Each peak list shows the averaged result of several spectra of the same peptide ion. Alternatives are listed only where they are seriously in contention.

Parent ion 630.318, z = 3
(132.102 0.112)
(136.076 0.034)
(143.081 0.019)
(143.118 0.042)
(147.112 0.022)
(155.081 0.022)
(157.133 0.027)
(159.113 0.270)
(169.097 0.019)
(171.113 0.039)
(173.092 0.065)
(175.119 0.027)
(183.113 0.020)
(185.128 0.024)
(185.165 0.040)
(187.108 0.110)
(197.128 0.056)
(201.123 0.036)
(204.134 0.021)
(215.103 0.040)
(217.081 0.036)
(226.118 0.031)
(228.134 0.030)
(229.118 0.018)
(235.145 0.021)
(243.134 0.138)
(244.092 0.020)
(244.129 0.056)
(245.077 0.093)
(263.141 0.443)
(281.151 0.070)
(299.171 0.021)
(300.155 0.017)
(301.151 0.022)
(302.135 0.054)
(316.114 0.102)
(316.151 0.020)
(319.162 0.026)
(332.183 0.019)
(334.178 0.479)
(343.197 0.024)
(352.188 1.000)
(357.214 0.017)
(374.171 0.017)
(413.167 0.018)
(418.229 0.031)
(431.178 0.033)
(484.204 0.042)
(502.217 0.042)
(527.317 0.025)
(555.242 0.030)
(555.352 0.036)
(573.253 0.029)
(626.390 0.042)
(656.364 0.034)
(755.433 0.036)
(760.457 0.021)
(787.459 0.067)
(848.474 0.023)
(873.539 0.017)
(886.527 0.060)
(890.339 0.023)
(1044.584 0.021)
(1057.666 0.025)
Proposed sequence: SVDEAAN[+0.9840]SDIVDKLVAEL (secure, 99%)
Chemical formula: C80H133N19O33
Matched intensity: 28%
Backbone bonds with an ion: 10 of 17
From protein: ATP synthase subunit b (atpF, P0ABA0)
Residues: 139-156
Residues whose order the peaks leave open: S1-V2, N7-D9, D12-V15, A16-E17
Peak identities: 132.10 [y1], 332.18 [y3], 787.46 [y7], 886.53 [y8], 187.11 [b2], 302.14 [b3], 431.18 [b4], 502.22 [b5], 573.25 [b6], 890.34 [b9], 243.13 [y2-H2O], 169.10 [b2-H2O], 413.17 [b4-H2O], 484.20 [b5-H2O], 555.24 [b6-H2O], 159.11 [a2], 300.16 [int(VAE)], 316.11 [int(DEA)], 316.15 [int(SDI)], 343.20 [int(VDK)], 357.21 [int(DKL)]

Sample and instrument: Sample: Escherichia coli. Fragmentation: HCD.